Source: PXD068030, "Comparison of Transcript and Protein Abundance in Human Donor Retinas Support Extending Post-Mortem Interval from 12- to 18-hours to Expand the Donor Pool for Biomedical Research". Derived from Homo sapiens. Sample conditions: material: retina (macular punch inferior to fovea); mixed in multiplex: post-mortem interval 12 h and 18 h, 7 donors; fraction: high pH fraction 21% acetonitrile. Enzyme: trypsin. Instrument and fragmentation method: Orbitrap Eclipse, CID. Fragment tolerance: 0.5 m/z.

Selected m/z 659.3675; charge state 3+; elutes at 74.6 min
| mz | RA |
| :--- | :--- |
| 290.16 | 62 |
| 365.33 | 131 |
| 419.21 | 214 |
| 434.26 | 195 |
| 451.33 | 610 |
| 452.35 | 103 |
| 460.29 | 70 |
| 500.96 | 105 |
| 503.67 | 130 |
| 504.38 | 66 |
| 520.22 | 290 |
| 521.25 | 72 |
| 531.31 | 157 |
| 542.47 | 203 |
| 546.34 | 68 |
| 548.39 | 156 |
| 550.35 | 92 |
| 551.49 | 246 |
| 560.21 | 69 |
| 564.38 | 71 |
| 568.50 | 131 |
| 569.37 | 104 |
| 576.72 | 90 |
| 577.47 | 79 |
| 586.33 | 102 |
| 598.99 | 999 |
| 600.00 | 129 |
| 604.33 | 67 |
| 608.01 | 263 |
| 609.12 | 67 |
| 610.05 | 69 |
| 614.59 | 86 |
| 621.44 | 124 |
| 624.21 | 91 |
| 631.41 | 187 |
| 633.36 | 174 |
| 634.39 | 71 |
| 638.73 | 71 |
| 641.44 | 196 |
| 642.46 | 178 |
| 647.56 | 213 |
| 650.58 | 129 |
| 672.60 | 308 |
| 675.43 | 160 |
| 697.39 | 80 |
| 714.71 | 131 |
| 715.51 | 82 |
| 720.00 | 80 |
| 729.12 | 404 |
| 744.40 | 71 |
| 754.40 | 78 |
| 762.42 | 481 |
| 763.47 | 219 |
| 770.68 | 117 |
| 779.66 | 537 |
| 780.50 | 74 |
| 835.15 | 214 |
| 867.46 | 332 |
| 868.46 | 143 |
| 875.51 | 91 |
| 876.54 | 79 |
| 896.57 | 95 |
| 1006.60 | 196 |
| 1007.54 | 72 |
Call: [TMTpro]-VLGTPVETIELTEDR 90%
Error: +0.4 ppm | Intensity explained: 51% | Bond coverage: 8 of 14 | Protein match: Multifunctional protein CAD (CAD, P27708) | Observed mass: 1975.081 Da | Stretches of unproven order: V1-T4, P5-E7, D14-R15
Fragment ions: 290.16 y2, 419.21 y3, 500.96 b7^2, 520.22 y4, 521.25 y4+i, 542.47 b8-H2O^2, 546.34 a3, 551.49 b8^2, 598.99 b9-H2O^2, 608.01 b9^2, 633.36 y5, 634.39 y5+i, 672.60 b10^2, 675.43 b4, 720.00 b11-H2O^2, 729.12 b11^2, 744.40 y6-H2O, 762.42 y6, 763.47 y6+i, 770.68 b12-H2O^2, 779.66 b12^2, 835.15 b13-H2O^2, 875.51 y7